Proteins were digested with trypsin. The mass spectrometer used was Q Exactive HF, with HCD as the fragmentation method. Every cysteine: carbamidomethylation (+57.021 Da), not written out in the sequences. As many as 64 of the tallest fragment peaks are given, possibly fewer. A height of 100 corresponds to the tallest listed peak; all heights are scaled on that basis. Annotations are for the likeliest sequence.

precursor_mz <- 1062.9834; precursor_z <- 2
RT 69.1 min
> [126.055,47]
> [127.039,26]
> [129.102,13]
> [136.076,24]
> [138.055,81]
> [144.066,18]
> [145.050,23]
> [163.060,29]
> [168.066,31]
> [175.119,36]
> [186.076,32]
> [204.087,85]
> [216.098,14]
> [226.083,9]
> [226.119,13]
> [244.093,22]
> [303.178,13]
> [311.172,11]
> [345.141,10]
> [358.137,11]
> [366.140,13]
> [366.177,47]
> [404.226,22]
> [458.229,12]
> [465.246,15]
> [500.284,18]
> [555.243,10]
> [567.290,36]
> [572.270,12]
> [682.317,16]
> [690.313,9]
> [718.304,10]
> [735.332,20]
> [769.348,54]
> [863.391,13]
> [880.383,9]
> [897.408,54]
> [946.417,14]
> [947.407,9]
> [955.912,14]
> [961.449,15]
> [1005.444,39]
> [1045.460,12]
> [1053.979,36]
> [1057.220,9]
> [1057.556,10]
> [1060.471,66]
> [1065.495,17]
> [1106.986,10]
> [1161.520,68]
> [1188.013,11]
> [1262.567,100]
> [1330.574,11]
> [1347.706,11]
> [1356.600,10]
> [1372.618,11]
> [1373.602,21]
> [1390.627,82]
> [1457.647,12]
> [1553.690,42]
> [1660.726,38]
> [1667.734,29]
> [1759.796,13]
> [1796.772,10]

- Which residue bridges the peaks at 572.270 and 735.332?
  The gap comes to 163.062. The residue that fits is tyrosine (Y), residue mass 163.063.

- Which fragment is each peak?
  175.12	y_1
303.18	y_2
404.23	y_3
567.29	y_4
682.32	y_5
769.35	y_6
897.41	y_7
1060.47	y_8
1161.52	y_9
1262.57	y_10
1390.63	y_11
1553.69	y_12
1667.73	y_13
1796.77	y_14
955.91	y_15++
458.23	b_4
572.27	b_5
735.33	b_6
863.39	b_7
1065.50	b_9
1356.60	b_11
880.38	y_7-NH3
1372.62	y_11-H2O
1373.60	y_11-NH3
311.17	b_3-H2O
555.24	b_5-NH3
718.30	b_6-NH3
947.41	b_8-NH3
1053.98	p-H2O++
216.10	TN internal
226.08	NE-H2O internal
244.09	NE internal
345.14	TNE internal
358.14	NEN internal
136.08	immonium Y

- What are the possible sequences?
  {"ITNENYQTTYQSDYTQR": "very high"}

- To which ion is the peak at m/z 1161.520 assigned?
  The ion observed at m/z 1161.520 is y_9. It represents the last 9 residues (TYQSDYTQR), charge 1+.

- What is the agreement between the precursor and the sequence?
  Calc. m/z 1062.9771, error +6.0 ppm.